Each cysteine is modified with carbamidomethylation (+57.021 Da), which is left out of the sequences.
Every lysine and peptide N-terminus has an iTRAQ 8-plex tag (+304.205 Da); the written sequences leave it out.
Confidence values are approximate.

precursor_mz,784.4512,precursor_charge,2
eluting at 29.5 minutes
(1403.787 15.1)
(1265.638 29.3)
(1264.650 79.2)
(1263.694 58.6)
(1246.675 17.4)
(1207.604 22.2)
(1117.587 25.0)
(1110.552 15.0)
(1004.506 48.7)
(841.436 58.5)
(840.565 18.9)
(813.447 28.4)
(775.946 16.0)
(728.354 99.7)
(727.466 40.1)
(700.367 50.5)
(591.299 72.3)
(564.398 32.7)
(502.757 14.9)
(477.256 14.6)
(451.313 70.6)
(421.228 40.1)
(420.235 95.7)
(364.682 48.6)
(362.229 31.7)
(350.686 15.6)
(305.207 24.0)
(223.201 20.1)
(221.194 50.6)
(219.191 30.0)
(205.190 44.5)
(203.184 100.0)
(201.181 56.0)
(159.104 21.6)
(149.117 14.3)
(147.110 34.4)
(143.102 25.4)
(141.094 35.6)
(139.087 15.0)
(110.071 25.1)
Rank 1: DGNHLYLK
Confidence: high, 99%
Chemical formula: C57[13C]14H114N18[15N]2O19
Precursor error: -6.4 ppm
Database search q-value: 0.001
Precursor neutral mass: 1566.888 Da
Order not fixed by the main ion series: none
Identified fragments: {"110.071": "Imm-H", "305.207": "intact tag", "364.682": "b4^2", "420.235": "b1", "421.228": "b5^2", "451.313": "y1", "477.256": "b2", "502.757": "b6^2", "564.398": "y2", "591.299": "b3", "700.367": "a4", "727.466": "y3", "728.354": "b4", "775.946": "prec-NH3^2", "813.447": "a5", "841.436": "b5", "1004.506": "b6", "1117.587": "b7"}

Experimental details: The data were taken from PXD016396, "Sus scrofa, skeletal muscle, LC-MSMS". Organism: Sus scrofa domesticus. The sample: run type: fraction series; strain: Duroc x Landrace x Large White crossbred; material: longissimus dorsi skeletal muscle; multiplexed diets: control (1.31% lysine), lysine deficiency (0.83% lysine), lysine rescue, pooled reference; fraction: 12. The sample was digested using trypsin. Setup: Orbitrap Fusion, HCD.